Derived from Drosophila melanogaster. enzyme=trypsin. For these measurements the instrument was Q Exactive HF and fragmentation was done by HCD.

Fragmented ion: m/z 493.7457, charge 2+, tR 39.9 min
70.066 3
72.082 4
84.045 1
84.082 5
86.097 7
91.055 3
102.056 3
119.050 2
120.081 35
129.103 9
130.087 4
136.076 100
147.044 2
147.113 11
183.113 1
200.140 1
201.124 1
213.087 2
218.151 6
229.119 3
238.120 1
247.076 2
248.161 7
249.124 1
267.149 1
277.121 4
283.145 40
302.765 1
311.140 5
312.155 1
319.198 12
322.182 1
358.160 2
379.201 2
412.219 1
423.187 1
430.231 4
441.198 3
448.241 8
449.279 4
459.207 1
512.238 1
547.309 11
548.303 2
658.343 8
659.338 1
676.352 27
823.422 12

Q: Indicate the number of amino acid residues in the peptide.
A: It contains 8 residues.

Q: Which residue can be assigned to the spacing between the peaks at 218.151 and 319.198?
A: A difference of 101.047 is observed; it matches threonine (T), residue mass 101.048.

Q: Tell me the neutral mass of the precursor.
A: That works out to 985.477 Da: (m/z − 1.00728) × 2.

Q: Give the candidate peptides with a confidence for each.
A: YFEVETAK
Confidence in the match: 99%
Next best: none in contention

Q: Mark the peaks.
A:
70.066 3 ?
72.082 4 imm V
84.045 1 imm E-H2O
84.082 5 imm K-NH3
86.097 7 ?
91.055 3 ?
102.056 3 imm E
119.050 2 ?
120.081 35 imm F
129.103 9 y1-H2O
130.087 4 y1-NH3
136.076 100 imm Y
147.044 2 ?
147.113 11 y1
183.113 1 ?
200.140 1 y2-H2O
201.124 1 y2-NH3
213.087 2 ?
218.151 6 y2
229.119 3 internal-EV
238.120 1 ?
247.076 2 ?
248.161 7 ?
249.124 1 internal-FE-CO
267.149 1 ?
277.121 4 internal-FE
283.145 40 a2
302.765 1 ?
311.140 5 b2
312.155 1 ?
319.198 12 y3
322.182 1 ?
358.160 2 internal-EVE
379.201 2 ?
412.219 1 y7^2+
423.187 1 ?
430.231 4 y4-H2O
441.198 3 ?
448.241 8 y4
449.279 4 ?
459.207 1 internal-EVET
512.238 1 ?
547.309 11 y5
548.303 2 ?
658.343 8 y6-H2O
659.338 1 ?
676.352 27 y6
823.422 12 y7

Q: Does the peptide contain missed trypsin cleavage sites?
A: Count: 0.

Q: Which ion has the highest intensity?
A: Assignment for m/z 136.076: imm Y, i.e. the immonium ion of tyrosine.

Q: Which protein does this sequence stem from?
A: Oxygen-dependent coproporphyrinogen-III oxidase (Coprox, Q9V3D2), residues 200 to 207.

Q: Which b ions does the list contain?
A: b2.